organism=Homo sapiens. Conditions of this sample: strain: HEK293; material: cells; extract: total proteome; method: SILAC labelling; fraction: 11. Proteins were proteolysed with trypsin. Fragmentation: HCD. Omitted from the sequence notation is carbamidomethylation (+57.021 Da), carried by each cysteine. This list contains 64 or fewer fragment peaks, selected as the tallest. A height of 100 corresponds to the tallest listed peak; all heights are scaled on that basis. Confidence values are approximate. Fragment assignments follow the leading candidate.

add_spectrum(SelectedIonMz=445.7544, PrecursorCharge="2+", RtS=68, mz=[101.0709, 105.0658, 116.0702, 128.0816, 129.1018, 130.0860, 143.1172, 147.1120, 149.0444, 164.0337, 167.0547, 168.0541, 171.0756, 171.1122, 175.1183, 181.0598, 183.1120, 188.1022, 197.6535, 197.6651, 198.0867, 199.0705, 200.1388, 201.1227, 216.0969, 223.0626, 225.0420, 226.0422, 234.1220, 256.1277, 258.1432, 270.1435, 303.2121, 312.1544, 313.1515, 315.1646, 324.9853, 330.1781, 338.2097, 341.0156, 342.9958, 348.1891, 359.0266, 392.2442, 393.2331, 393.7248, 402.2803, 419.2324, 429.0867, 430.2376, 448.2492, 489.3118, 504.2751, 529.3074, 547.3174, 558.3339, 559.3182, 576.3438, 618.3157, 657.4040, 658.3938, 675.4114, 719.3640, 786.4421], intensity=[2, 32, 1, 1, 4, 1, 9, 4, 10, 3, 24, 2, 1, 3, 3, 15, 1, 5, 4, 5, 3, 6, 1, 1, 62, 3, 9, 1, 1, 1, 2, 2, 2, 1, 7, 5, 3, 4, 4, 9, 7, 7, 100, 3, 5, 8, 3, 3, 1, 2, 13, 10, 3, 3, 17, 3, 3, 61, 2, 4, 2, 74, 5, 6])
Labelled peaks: 101.07 -> imm. Q, 129.10 -> y1-H2O, 130.09 -> y1-NH3, 147.11 -> y1, 188.10 -> a2, 198.09 -> b2-H2O, 199.07 -> b2-NH3, 216.10 -> b2, 303.21 -> y2, 315.16 -> b3, 338.21 -> y6++, 393.23 -> y7-H2O++, 393.72 -> y7-NH3++, 402.28 -> y3, 430.24 -> internal SSVR, 489.31 -> y4, 558.33 -> y5-H2O, 559.32 -> y5-NH3, 576.34 -> y5, 657.40 -> y6-H2O, 675.41 -> y6, 786.44 -> y7-NH3
Best hit: SQVSSVRK
P(correct): 99%
Other candidates: nothing close
Elemental formula: C36H67N13O13 | Precursor error: -4.4 ppm | Share of listed intensity explained: 46% | Species: Homo sapiens | Neutral mass: 889.494 Da | Stretches of unproven order: S1-Q2